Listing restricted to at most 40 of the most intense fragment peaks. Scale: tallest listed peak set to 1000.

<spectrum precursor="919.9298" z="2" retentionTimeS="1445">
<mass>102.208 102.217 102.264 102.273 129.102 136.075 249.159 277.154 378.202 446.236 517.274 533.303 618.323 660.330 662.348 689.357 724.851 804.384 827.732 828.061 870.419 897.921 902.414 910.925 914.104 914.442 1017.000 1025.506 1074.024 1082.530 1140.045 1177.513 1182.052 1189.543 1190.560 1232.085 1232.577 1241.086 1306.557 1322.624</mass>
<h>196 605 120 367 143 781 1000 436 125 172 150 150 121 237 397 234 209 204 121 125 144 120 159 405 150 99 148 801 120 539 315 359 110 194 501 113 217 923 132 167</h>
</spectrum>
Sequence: GGFEEIGSREDELTGSR 90%
PTMs: none
Mass error: +0.4 ppm
Explained intensity: 18%
Measured neutral mass: 1837.845 Da
Order not shown by the fragments: G1-E4, I6-D11, L13-R17
Annotated peaks:
- 910.925: prec-H2O^2+
- 662.348: y6
- 1177.513: b11
- 660.330: y12^2+
- 724.851: y13^2+
- 1189.543: y11-NH3
- 533.303: y5
- 1306.557: b12
Probably mixed in: LYTTDNPNVLRMEYKDDATAGNGAK (3+), giving b2 277.154, b3 378.202, y5 446.236, y6 517.274, y7 618.323, y8 689.357, y9 804.384

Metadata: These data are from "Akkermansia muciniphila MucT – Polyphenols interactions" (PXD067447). Sample: Akkermansia muciniphila ATCC BAA-835. Sample conditions: strain: MucT (ATCC BAA-835); material: cells; medium: basal medium; treatment: vehicle control; time: 21 h. Protease for the digest: trypsin. MS2 spectra: HCD, acquired on Orbitrap Exploris 480.